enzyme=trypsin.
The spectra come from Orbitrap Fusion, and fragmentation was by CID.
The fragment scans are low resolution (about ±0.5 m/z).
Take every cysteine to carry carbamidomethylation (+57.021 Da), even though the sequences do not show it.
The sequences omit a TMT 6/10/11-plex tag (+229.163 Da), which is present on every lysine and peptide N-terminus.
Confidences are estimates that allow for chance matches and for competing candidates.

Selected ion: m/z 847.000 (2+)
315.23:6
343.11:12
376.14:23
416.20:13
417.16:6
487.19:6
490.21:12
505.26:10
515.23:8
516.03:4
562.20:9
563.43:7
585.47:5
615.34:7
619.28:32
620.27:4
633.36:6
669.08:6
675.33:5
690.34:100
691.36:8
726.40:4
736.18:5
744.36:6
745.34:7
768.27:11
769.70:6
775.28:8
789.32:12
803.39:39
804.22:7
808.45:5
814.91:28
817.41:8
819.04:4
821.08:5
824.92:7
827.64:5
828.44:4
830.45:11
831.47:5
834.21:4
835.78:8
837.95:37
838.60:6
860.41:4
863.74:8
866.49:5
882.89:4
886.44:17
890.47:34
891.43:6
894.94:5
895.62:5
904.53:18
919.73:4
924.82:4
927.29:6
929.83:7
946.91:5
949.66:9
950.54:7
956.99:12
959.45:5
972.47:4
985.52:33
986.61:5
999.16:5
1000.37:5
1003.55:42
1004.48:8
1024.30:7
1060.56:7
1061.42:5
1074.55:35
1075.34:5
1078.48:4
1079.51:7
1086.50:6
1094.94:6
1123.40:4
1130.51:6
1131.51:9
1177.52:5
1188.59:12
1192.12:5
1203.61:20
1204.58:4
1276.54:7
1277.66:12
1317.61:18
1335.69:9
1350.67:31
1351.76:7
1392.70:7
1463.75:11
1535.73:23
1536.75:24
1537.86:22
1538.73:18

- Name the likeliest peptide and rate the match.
  LFEALTVGQEK
Confidence: confident

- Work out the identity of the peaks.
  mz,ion
315.23,a1
343.11,b1
376.14,y1
487.19,y2-H2O
490.21,b2
505.26,y2
615.34,y3-H2O
619.28,b3
620.27,b3 iso1
633.36,y3
690.34,y4 or b4
789.32,y5
803.39,b5
804.22,b5 iso1
837.95,precursor-H2O^2+
886.44,b6-H2O
890.47,y6
891.43,y6 iso1
904.53,b6
985.52,b7-H2O
986.61,b7-H2O iso1
1003.55,y7
1004.48,y7 iso1
1060.56,b8
1061.42,b8 iso1
1074.55,y8
1188.59,b9
1203.61,y9
1204.58,y9 iso1
1317.61,b10
1350.67,y10
1351.76,y10 iso1

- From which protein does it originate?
  DENN domain-containing protein 3 (DENND3, A2RUS2), residues 672 to 682.

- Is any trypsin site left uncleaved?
  Count: 0.

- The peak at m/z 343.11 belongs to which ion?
  Assignment for m/z 343.11: b1, i.e. the first residue (L), charge 1+.